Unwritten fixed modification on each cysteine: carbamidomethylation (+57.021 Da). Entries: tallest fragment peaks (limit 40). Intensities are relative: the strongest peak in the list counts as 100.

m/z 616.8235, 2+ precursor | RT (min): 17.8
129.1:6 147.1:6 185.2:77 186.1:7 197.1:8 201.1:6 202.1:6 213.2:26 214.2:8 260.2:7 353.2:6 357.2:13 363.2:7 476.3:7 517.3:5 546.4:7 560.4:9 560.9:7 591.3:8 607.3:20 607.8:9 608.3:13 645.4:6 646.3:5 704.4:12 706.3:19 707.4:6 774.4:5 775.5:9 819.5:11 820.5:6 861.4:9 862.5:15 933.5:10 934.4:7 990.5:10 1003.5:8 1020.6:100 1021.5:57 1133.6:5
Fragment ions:
y1-H2O 129.1
y1 147.1
a2 185.2
b2 213.2
y3 363.2
y4 476.3
y5 591.3
precursor-H2O++ 607.8
y6 706.3
y6 M+1 707.4
y7 819.5
y7 M+1 820.5
y8 933.5
y8 M+1 934.4
y9-NH3 1003.5
y9 1020.6
y9 M+1 1021.5
y10 1133.6
Possible sequences:
1. VISNIDDLSEK, high, 99%
Modifications: none
Precursor error: +2.3 ppm
Cleavages seen: 9 of 10
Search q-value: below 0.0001
Source protein: Thermosome (Nmar_1577, A9A5Z5)
Position in protein: 335-345
Precursor neutral mass: 1231.632 Da
Order not fixed by the main ion series: S9-E10

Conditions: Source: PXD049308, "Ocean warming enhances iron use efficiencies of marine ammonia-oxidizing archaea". Taxonomy: Nitrosopumilus maritimus SCM1. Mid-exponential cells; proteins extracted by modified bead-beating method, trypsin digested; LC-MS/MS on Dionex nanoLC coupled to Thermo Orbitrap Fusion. Recorded for this sample: strain: SCM1; material: whole cells; medium: trace metal clean medium with 1 mM ammonia. Proteins were subjected to digestion with trypsin. The measurements were made on Orbitrap Fusion. The fragment scans are low resolution (about ±0.5 m/z).